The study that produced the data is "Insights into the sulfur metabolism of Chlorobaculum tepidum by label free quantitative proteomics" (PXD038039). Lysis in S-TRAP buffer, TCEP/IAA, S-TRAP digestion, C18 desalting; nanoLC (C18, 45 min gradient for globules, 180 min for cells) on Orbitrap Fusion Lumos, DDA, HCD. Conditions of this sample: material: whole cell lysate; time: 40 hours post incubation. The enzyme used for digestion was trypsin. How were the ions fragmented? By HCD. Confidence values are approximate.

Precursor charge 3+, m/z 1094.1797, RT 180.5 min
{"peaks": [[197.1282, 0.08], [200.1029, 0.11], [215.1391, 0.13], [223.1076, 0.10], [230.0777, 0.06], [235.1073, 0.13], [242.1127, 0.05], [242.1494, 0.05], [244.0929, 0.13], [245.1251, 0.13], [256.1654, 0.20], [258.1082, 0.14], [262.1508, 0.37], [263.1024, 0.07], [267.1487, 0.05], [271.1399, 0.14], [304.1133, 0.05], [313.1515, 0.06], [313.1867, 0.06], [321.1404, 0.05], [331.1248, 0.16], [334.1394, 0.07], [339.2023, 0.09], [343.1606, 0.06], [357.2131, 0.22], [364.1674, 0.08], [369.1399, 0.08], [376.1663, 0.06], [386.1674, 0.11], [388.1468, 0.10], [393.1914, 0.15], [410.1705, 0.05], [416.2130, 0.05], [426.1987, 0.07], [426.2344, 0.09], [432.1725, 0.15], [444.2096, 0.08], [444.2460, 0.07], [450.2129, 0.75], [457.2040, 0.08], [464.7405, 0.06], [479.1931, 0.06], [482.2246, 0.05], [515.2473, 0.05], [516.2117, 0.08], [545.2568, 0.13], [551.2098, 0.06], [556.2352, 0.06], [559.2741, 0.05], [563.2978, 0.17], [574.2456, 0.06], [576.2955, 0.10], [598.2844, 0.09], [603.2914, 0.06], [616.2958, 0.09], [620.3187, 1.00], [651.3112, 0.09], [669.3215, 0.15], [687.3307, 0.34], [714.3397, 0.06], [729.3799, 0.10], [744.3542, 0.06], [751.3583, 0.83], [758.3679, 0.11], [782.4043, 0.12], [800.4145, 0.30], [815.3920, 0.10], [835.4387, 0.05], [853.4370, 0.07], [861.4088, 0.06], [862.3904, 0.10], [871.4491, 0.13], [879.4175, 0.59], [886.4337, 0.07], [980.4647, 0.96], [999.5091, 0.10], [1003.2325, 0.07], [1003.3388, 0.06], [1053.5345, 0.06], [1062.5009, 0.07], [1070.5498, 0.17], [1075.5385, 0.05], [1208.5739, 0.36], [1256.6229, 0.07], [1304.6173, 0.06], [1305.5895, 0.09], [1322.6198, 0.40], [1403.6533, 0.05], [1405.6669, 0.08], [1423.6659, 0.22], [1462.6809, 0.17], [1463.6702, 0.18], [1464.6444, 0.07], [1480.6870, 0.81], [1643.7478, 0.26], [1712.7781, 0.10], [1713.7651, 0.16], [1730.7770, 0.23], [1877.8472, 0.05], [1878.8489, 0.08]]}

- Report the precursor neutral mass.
  3279.517 Da, calculated as (m/z − 1.00728) × 3.

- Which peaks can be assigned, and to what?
  262.1508,y2
393.1914,y3
450.2129,y4
563.2978,y5
620.3187,y6
751.3583,y7
879.4175,y8
980.4647,y9
1208.5739,y11
1322.6198,y12
1423.6659,y13
1480.6870,y14
1643.7478,y15
1730.7770,y16
1877.8472,y17
256.1654,b3
357.2131,b4
444.2460,b5
559.2741,b6
687.3307,b7
800.4145,b8
871.4491,b9
999.5091,b10
1070.5498,b11
245.1251,y2-NH3
376.1663,y3-NH3
603.2914,y6-NH3
861.4088,y8-H2O
862.3904,y8-NH3
482.2246,y9-NH3^2
1075.5385,y10-H2O
1304.6173,y12-H2O
1305.5895,y12-NH3
1405.6669,y13-H2O
1463.6702,y14-NH3
1712.7781,y16-H2O
1713.7651,y16-NH3
339.2023,b4-H2O
426.2344,b5-H2O
669.3215,b7-H2O
782.4043,b8-H2O
853.4370,b9-H2O
197.1282,internal IT-H2O
200.1029,internal AQ
215.1391,internal IT
230.0777,internal ND
235.1073,internal FS
242.1494,internal QI
244.0929,internal DQ
258.1082,internal AAD
263.1024,internal DF
271.1399,internal AQA
304.1133,internal TSD
313.1867,internal QIA
331.1248,internal SDQ
334.1394,internal ADF
343.1606,internal NDL
386.1674,internal QAAD
388.1468,internal GTND
410.1705,internal DFF
432.1725,internal TSDQ
444.2096,internal SDQI
1878.8489,y17+i

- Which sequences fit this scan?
  - AAITSDQIAQAADFFSYGTNDLTQMGLGMSR	high

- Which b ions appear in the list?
  b3, b4, b5, b6, b7, b8, b9, b10 and b11.